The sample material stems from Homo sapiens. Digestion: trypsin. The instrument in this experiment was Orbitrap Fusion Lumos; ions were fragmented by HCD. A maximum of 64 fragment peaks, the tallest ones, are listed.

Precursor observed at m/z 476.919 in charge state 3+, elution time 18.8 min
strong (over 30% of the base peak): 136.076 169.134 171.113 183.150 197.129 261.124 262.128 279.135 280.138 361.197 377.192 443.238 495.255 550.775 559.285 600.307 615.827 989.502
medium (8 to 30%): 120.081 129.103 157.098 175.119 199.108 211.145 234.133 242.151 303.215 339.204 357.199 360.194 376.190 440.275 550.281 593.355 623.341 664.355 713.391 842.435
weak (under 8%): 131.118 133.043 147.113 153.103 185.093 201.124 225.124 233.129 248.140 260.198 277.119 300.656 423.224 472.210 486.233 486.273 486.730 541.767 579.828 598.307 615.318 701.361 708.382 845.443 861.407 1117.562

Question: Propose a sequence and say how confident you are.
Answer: TPLQFELC[Carbamidomethyl]HRK
How sure: 99%
Alternative assignments: none found

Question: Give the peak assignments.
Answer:
imm. F: 120.081
y1-H2O: 129.103
imm. C(cam): 133.043
y1: 147.113
a2: 171.113
b2: 199.108
y4²⁺: 300.656
y2: 303.215
internal PLQ: 339.204
y5²⁺: 357.199
b4-NH3: 423.224
y3: 440.275
y10³⁺: 443.238
internal PLQF: 486.273
y7²⁺: 495.255
y8-H2O²⁺: 550.281
y8-NH3²⁺: 550.775
y8²⁺: 559.285
y4: 600.307
internal PLQFE: 615.318
y9²⁺: 615.827
y10²⁺: 664.355
y5: 713.391
y6: 842.435
y7: 989.502
y8: 1117.562